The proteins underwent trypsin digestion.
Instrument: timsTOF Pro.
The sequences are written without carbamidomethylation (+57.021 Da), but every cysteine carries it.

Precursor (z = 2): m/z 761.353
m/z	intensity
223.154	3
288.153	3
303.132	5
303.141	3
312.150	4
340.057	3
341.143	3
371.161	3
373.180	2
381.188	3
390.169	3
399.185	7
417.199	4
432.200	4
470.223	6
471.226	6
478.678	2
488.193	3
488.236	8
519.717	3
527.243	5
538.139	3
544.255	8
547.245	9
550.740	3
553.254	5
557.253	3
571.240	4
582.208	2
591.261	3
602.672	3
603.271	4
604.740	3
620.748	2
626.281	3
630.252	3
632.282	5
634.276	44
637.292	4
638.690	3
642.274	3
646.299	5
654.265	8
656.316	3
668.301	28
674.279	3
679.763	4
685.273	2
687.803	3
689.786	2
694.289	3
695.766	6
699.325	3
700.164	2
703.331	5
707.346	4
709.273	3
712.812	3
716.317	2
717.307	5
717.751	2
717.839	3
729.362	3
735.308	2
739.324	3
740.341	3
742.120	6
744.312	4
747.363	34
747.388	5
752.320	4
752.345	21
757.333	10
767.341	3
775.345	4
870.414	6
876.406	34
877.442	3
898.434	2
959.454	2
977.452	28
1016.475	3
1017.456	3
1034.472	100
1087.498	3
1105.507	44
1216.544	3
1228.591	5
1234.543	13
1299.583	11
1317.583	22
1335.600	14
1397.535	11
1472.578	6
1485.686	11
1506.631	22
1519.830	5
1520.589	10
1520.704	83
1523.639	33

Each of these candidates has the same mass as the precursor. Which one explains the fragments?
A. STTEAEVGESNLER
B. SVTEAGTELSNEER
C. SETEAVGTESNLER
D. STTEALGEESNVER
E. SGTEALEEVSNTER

Answer: B
Looking at matched b and y ions, we get 3 for A, 17 for B, 3 for C, 1 for D and 1 for E.

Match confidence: 0.99
Peak annotations: y9 (1034.472); y10 (1105.507); y5 (634.276); y7 (876.406); y6 (747.363); y8 (977.452); y12++ (668.301); y12-H2O (1317.583); precursor-H2O++ (752.345); y12 (1335.600); y11 (1234.543); b8-H2O (757.333); y4 (547.245); b5 (488.236); y10-H2O++ (544.255); b4-H2O (399.185); b5-H2O (470.223); b9-H2O (870.414); y10++ (553.254); b6-H2O (527.243); b7 (646.299); b8 (775.345); b4 (417.199); b3 (288.153); y9-H2O (1016.475); y9-NH3 (1017.456); y10-H2O (1087.498); y13++ (717.839); y6-H2O (729.362); y11-H2O (1216.544); y8-H2O (959.454)